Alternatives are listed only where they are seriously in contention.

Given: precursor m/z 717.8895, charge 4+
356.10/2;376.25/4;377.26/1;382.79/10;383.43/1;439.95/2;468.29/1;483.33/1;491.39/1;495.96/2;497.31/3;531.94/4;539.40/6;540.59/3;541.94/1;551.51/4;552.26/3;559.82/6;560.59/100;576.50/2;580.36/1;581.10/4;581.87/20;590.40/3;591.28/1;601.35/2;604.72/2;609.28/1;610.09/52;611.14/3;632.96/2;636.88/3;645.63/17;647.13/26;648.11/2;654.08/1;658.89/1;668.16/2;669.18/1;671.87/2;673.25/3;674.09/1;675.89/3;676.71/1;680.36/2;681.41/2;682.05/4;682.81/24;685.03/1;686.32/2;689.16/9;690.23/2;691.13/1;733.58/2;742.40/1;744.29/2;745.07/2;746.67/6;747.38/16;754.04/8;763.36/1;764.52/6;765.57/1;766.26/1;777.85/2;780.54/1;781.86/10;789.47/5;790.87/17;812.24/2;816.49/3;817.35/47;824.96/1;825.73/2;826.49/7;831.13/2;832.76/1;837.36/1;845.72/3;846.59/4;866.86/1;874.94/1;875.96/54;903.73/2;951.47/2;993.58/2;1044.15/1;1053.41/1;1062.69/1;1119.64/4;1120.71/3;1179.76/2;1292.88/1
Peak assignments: 376.25 (y1), 539.40 (y2), 764.52 (y4), 382.79 (y4 2+), 439.95 (y5 2+), 1119.64 (y8), 560.59 (y8 2+), 610.09 (y9 2+), 645.63 (y10 2+), 689.16 (y11 2+), 845.72 (y14 2+), 846.59 (b6), 1179.76 (b9), 647.13 (b10 2+), 682.81 (b11 2+), 790.87 (b13 2+), 875.96 (b15 2+), 817.35 (b14-H2O 2+), 747.38 (y4-NH3 or b12 2+), 781.86 (b13-H2O 2+ or b13-NH3 2+), 377.26 (y1 iso1), 540.59 (y2 iso1), 765.57 (y4 iso1), 1120.71 (y8 iso1)
Putative peptide: [+229.1629]-MAMIGLFSVLAESAVPGSNPQYK[+229.1629]
Probability: 99%
PTMs: a TMT 6/10/11-plex tag on the N-terminus and a TMT 6/10/11-plex tag on K23
Chemical formula: C124[13C]8H212N28[15N]2O36S2
Precursor error: -1.5 ppm
Residues whose order the peaks leave open: M1-L6, F7-V9, P16-S18, P20-Q21

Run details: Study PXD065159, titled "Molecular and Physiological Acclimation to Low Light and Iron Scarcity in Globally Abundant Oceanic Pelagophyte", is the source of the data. Species sampled: Pelagomonas calceolata. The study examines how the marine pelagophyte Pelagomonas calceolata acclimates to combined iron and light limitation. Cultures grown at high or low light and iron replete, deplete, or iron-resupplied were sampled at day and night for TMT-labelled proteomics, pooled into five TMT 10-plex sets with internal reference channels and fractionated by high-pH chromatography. Conditions of this sample: strain: CCMP1756; material: cells; medium: Aquil synthetic seawater; mixed conditions: iron replete, deplete and resupply at high and low light, day and night, plus pooled reference; fraction: 9. Cleavage enzyme: trypsin. Peptides were fragmented with CID and the spectra were recorded on LTQ Orbitrap Velos. Expect fragment mass errors of up to 0.5 m/z.